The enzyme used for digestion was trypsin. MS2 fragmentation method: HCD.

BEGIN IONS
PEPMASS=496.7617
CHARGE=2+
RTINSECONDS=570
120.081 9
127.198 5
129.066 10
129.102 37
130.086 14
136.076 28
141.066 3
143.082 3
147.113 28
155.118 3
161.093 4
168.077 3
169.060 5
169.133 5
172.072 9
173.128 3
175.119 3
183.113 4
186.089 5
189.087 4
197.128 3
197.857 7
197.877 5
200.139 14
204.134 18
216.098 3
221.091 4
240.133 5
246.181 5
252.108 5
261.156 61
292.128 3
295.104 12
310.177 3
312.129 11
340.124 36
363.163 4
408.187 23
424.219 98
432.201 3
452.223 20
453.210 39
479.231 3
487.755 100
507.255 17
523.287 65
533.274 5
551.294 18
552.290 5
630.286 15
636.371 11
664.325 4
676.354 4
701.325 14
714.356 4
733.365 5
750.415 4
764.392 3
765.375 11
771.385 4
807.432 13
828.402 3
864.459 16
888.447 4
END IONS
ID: QGGNIVYGGK
Confidence: 0.99
Molecular formula: C43H69N13O14
Share of listed intensity explained: 72%
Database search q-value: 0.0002
Observed mass: 991.509 Da
Order taken from the database: none
Ion assignments:
487.755  precursor-H2O^2
424.219  y4
523.287  y5
261.156  y3
453.210  b5-NH3
129.102  y1-H2O
340.124  b4-NH3
147.113  y1
136.076  Y immonium
452.223  b5-H2O
204.134  y2
551.294  b6-H2O
864.459  y9
130.086  y1-NH3
807.432  y8
636.371  y6
172.072  internal-GN
169.060  b2-NH3
186.089  b2
771.385  b8-H2O
714.356  b7-H2O
221.091  internal-YG
750.415  y7
828.402  b9-H2O
168.077  b2-H2O
310.177  y6-NH3^2